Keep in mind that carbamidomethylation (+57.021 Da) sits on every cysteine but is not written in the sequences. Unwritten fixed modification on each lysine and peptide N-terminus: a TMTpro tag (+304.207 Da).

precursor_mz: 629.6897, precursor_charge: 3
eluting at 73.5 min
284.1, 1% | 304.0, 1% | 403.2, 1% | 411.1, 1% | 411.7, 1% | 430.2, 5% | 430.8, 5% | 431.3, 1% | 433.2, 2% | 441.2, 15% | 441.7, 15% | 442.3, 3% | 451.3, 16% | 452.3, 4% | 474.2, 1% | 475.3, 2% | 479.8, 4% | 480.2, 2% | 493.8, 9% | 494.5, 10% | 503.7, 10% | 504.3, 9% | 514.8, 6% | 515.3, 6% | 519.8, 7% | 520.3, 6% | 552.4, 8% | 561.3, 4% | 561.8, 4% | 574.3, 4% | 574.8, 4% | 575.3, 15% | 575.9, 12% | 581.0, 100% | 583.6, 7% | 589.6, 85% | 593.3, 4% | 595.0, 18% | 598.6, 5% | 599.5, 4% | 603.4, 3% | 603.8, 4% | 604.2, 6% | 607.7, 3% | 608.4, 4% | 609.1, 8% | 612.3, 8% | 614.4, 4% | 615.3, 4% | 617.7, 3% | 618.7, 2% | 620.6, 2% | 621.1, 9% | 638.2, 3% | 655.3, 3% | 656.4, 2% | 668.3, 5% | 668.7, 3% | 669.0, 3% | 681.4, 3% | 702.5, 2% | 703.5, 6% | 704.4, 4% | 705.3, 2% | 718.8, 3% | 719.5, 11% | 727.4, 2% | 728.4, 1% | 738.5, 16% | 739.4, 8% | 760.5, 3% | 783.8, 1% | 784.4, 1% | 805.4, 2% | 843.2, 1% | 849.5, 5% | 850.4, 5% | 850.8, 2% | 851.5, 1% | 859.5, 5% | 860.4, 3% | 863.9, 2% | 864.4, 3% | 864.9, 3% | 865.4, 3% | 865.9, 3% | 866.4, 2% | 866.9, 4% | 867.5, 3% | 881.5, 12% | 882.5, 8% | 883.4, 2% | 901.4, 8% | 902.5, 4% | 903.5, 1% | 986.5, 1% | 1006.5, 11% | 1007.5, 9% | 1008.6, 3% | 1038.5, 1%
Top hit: GELVGVM[Oxidation]PEGFK
Confidence: 99%
PTMs: oxidation on M7 | Formula: C73[13C]14H141N15[15N]4O24S | Calculated mass: 1886.0469 Da | Precursor error: +0.2 ppm | Share of listed intensity explained: 19% | Backbone bonds with an ion: 8 of 11 | Protein match: Phospholipid/glycerol acyltransferase (KY5_4534, A0A291QD54) | Residues: 207-218 | Organism: Streptomyces formicae | Order taken from the database: G1-L3, G10-F11
Fragment ions:
* 441.2 = y5++
* 451.3 = y1+
* 452.3 = y1+ 13C
* 503.7 = b7++
* 514.8 = y6++
* 552.4 = b8++
* 604.2 = b3+
* 655.3 = y3+
* 703.5 = b4+
* 760.5 = b5+
* 859.5 = b6+
* 860.4 = b6+ 13C
* 881.5 = y5+
* 882.5 = y5+ 13C
* 1006.5 = b7+
* 1007.5 = b7+ 13C

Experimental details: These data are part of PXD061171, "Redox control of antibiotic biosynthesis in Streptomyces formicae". The sample derives from Streptomyces formicae. Sample conditions: material: whole-cell biomass; medium: SFM agar; time: 5 days growth. Proteins were proteolysed with trypsin. MS2 spectra: CID, acquired on Orbitrap Eclipse. MS2 resolution: low (0.5 m/z tolerance).